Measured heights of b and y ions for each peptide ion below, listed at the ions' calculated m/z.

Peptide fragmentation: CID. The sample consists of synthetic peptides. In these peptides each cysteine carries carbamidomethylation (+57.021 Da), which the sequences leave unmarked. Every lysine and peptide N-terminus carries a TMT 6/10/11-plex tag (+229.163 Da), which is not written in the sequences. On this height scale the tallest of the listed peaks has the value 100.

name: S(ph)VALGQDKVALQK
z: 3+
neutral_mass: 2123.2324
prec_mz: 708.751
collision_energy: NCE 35
mz: [344.731, 376.276, 397.169, 496.237, 504.334, 567.274, 572.895, 617.418, 630.408, 669.365, 680.358, 688.456, 694.437, 718.899, 722.948, 737.380, 754.418, 779.490, 787.524, 810.960, 815.009, 864.543, 865.438, 874.989, 980.465, 1144.782, 1259.809]
relInt: [2, 30, 9, 2, 15, 13, 100, 19, 17, 32, 75, 42, 22, 9, 44, 2, 15, 35, 12, 15, 47, 64, 16, 10, 17, 2, 14]
ann: ["y4^2", "y1", "b1", "b2", "y2", "b3", "y6^2", "y3", "y7^2", "b8^2", "b4", "y4", "y8^2", "b9^2", "y9^2", "b5", "b10^2", "y10^2", "y5", "b11^2", "y11^2", "y12^2", "b6", "b12^2", "b7", "y6", "y7"]

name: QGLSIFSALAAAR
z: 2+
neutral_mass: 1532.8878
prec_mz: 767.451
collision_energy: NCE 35
mz: [246.156, 317.193, 330.195, 358.229, 388.230, 415.250, 501.314, 503.788, 528.334, 560.330, 572.352, 588.840, 615.366, 659.383, 728.450, 806.452, 875.519, 919.536, 962.551, 1006.568, 1033.588, 1119.652, 1146.672, 1176.674, 1217.709, 1288.746, 1359.783]
relInt: [2, 4, 22, 41, 8, 38, 12, 2, 45, 1, 11, 3, 50, 30, 54, 57, 28, 35, 16, 94, 37, 21, 27, 100, 24, 20, 19]
ann: ["y2", "y3", "y7^2", "b1", "y4", "b2", "y5", "y10^2", "b3", "y11^2", "y6", "y12^2", "b4", "y7", "b5", "y8", "b6", "y9", "b7", "y10", "b8", "y11", "b9", "y12", "b10", "b11", "b12"]

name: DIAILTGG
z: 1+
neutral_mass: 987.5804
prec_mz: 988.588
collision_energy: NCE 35
mz: [345.197, 458.281, 529.318, 642.402, 755.486, 856.534, 913.556]
relInt: [16, 22, 67, 99, 100, 62, 18]
ann: ["b1", "b2", "b3", "b4", "b5", "b6", "b7"]

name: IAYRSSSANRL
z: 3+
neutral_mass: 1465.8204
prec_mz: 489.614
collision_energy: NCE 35
mz: [237.145, 288.203, 343.254, 367.232, 402.246, 410.748, 414.291, 445.744, 454.264, 473.283, 497.780, 527.275, 533.298, 560.315, 562.794, 577.355, 590.320, 647.347, 668.370, 733.456, 734.379]
relInt: [2, 2, 24, 100, 37, 15, 49, 2, 17, 39, 22, 5, 56, 41, 34, 44, 100, 76, 5, 2, 56]
ann: ["y4^2", "y2", "b1", "b4^2", "y3", "b5^2", "b2", "y8^2", "b6^2", "y4", "b7^2", "y9^2", "b8^2", "y5", "y10^2", "b3", "b9^2", "y6", "b10^2", "b4", "y7"]

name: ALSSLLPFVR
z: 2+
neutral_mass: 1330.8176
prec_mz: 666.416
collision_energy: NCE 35
mz: [274.187, 301.207, 316.200, 414.291, 501.323, 518.309, 588.355, 631.393, 701.440, 744.477, 814.524, 831.509, 911.576, 918.541, 1031.625, 1058.645, 1157.713]
relInt: [2, 24, 1, 17, 40, 26, 18, 13, 51, 10, 100, 21, 2, 51, 41, 14, 13]
ann: ["y2", "b1", "y5^2", "b2", "b3", "y4", "b4", "y5", "b5", "y6", "b6", "y7", "b7", "y8", "y9", "b8", "b9"]

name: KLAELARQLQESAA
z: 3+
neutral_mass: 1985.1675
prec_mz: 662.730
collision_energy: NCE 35
mz: [294.218, 350.760, 386.278, 450.800, 451.738, 505.225, 507.342, 542.860, 543.799, 618.309, 620.911, 643.839, 684.940, 741.482, 805.511, 870.033, 900.592, 902.469, 913.549, 949.067, 973.506, 1086.590, 1215.633]
relInt: [6, 12, 19, 41, 6, 3, 12, 16, 3, 22, 12, 3, 16, 47, 84, 100, 3, 3, 81, 6, 6, 9, 6]
ann: ["b1^2", "b2^2", "b3^2", "b4^2", "y8^2", "y5", "b5^2", "b6^2", "y10^2", "y6", "b7^2", "y12^2", "b8^2", "b9^2", "b10^2", "b11^2", "b4", "y8", "b12^2", "b13^2", "y9", "y10", "y11"]